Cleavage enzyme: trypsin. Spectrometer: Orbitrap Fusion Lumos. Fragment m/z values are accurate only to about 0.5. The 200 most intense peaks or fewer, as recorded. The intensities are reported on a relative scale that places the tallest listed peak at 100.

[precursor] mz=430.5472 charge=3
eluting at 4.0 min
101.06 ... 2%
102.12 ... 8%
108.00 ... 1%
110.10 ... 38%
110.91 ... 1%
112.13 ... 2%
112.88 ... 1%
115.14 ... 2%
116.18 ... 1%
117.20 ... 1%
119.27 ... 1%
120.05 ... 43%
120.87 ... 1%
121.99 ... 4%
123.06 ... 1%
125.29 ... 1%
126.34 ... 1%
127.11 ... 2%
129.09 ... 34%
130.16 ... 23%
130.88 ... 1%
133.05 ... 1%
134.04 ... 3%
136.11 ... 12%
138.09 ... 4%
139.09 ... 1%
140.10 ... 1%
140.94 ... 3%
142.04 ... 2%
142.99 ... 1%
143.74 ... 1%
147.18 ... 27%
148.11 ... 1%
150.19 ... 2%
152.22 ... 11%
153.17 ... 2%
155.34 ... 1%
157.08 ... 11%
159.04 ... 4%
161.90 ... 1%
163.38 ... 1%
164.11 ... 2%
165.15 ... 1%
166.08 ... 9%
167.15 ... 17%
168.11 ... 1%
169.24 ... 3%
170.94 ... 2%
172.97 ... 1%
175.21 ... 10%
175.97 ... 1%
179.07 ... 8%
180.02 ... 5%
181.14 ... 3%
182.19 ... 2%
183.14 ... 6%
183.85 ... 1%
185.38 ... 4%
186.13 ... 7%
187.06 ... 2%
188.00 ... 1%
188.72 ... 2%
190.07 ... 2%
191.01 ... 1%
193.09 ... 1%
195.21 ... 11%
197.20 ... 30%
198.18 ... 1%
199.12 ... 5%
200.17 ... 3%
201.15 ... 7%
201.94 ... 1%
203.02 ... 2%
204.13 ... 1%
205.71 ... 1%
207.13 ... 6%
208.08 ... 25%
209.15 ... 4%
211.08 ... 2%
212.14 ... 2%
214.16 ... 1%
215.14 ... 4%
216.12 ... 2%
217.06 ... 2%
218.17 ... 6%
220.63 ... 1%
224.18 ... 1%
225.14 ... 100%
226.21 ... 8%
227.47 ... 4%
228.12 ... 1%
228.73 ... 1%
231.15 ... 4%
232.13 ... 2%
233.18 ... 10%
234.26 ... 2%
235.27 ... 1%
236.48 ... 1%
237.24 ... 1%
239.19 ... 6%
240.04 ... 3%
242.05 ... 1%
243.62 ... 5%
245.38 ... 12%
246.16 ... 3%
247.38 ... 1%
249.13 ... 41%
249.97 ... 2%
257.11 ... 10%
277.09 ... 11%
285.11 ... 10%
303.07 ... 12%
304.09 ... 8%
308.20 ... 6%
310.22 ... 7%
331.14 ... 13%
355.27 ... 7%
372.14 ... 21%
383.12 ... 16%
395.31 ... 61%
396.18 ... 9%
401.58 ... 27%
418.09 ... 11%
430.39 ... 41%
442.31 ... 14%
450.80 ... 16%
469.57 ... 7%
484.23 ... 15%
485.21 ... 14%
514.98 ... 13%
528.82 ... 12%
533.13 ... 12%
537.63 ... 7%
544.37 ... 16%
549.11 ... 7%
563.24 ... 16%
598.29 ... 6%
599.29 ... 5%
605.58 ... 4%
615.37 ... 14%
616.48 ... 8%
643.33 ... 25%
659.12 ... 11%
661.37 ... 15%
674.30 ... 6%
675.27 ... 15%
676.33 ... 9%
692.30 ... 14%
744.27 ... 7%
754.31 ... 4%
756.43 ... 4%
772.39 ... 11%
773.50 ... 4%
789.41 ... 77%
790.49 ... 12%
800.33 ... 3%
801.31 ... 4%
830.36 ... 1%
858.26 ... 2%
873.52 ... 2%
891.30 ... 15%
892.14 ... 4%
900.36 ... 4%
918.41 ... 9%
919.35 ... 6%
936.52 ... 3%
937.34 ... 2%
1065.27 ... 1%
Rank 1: SHFEPERPYK
Assignment confidence: 0.99
PTMs: none; Molecular formula: C59H84N16O17; Calculated mass: 1288.6200 Da; Cleavages seen: 8 of 9
Marked peaks:
110.10  immonium H
120.05  immonium F
129.09  y1-H2O
136.11  immonium Y
147.18  y1
197.20  a2
225.14  b2
310.22  y2
372.14  b3
395.31  y6++
442.31  b7++
533.13  y8++
563.24  y4
598.29  b5
692.30  y5
789.41  y6
790.49  y6 isotope
918.41  y7
919.35  y7 isotope